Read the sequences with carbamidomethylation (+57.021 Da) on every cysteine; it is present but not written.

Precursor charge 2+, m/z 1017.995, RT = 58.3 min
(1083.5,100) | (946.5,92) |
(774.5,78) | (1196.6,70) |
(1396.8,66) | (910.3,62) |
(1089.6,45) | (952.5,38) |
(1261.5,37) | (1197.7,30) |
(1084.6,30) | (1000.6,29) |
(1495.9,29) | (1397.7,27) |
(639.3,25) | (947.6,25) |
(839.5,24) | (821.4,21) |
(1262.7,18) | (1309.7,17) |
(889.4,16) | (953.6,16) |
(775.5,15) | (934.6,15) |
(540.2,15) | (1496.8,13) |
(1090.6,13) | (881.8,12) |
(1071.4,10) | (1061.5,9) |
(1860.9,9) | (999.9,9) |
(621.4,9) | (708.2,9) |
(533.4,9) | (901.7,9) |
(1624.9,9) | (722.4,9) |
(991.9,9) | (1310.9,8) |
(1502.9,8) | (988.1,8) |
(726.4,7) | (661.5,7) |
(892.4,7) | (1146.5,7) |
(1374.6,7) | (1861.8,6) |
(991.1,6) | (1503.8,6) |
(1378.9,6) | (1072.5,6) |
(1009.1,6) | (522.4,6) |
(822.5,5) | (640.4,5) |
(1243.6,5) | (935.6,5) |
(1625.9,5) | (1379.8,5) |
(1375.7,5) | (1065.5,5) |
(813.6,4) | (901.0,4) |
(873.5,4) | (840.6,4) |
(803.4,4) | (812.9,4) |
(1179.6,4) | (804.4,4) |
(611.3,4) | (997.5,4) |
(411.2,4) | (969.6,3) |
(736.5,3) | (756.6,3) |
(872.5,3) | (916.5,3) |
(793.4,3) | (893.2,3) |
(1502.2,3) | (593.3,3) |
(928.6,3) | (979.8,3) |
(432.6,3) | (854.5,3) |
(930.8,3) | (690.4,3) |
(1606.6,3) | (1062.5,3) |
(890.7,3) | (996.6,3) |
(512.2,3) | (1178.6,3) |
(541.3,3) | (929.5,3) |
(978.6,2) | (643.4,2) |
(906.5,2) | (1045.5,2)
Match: SEGHEVSILHGDLQTQER (very high, 99%)
Modifications: none
Molecular formula: C84H135N27O32
Monoisotopic mass: 2033.9766 Da
Source protein: ATP-dependent RNA helicase DBP5 (DBP5, P20449)
Position in protein: 352-369
Order not shown by the fragments: S1-E2, T15-E17
What each peak is:
y4+	533.4
y5+	661.5
y6+	774.5
y7+	889.4
y8+	946.5
y9+	1083.5
y10+	1196.6
y11+	1309.7
y12+	1396.8
y13+	1495.9
y14+	1624.9
y14++	812.9
y15++	881.8
y16++	910.3
b4+	411.2
b5+	540.2
b6+	639.3
b7+	726.4
b8+	839.5
b9+	952.5
b10+	1089.6
b11+	1146.5
b12+	1261.5
b13+	1374.6
b14+	1502.9
b17+	1860.9
y5-H2O+	643.4
y9-H2O+	1065.5
y10-H2O+	1178.6
y10-NH3+	1179.6
b6-H2O+	621.4
b8-H2O+	821.4
b9-H2O+	934.6
b12-H2O+	1243.6
a5+	512.2
a6+	611.3
a10+	1061.5
prec-H2O++	1009.1
b5+ 13C	541.3
b6+ 13C	640.4
y6+ 13C	775.5
b8-H2O+ 13C	822.5
b8+ 13C	840.6
b9-H2O+ 13C	935.6
y8+ 13C	947.6
b9+ 13C	953.6
y9+ 13C	1084.6
b10+ 13C	1090.6
y10+ 13C	1197.7
b12+ 13C	1262.7
y11+ 13C	1310.9
b13+ 13C	1375.7
y12+ 13C	1397.7
y13+ 13C	1496.8
b14+ 13C	1503.8
y14+ 13C	1625.9
b17+ 13C	1861.8

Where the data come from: organism=Saccharomyces cerevisiae. The study looks for older proteins that are asymmetrically kept by budding yeast mother cells during division. Cells were synchronized in G1 with alpha-factor mating pheromone, then grown through one cycle while newly made proteins were labelled with a stable isotope amino acid. Mother and daughter cells were then separated and analysed in three datasets, each split into fractions. The proteins underwent trypsin digestion. The instrument was LTQ Orbitrap. Expect fragment mass errors of up to 0.5 m/z.